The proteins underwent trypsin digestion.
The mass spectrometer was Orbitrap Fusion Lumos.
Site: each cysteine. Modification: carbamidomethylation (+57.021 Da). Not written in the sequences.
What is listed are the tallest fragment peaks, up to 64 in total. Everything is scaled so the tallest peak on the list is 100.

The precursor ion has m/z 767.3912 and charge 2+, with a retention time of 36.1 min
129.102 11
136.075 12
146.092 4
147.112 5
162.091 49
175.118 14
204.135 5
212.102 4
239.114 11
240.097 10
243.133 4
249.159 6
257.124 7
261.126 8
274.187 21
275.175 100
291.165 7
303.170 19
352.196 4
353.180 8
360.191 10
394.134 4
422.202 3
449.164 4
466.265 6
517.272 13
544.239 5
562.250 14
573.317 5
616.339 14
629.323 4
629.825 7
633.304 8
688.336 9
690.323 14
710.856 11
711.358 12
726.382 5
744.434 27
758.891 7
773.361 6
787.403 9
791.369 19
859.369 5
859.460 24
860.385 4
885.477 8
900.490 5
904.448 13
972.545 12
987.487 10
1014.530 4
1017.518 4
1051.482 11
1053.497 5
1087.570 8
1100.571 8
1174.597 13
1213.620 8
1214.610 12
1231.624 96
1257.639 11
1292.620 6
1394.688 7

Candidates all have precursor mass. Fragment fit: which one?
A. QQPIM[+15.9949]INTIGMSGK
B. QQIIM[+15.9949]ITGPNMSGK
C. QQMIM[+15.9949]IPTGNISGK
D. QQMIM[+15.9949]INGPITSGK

Candidate B. Ion matches (b and y): 5 for A, 10 for B, 5 for C and 5 for D.

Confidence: 99%
Assignments:
147.112,y1
204.135,y2
291.165,y3
422.202,y4
633.304,y6
690.323,y7
791.369,y8
904.448,y9
1051.482,y10
257.124,b2
129.102,y1-H2O
773.361,y8-H2O
987.487,y10-CH4SO
1100.571,y11-CH4SO
239.114,b2-H2O
240.097,b2-NH3
352.196,b3-H2O
353.180,b3-NH3
466.265,b4-NH3
726.382,b6-NH3
758.891,precursor-NH3^2+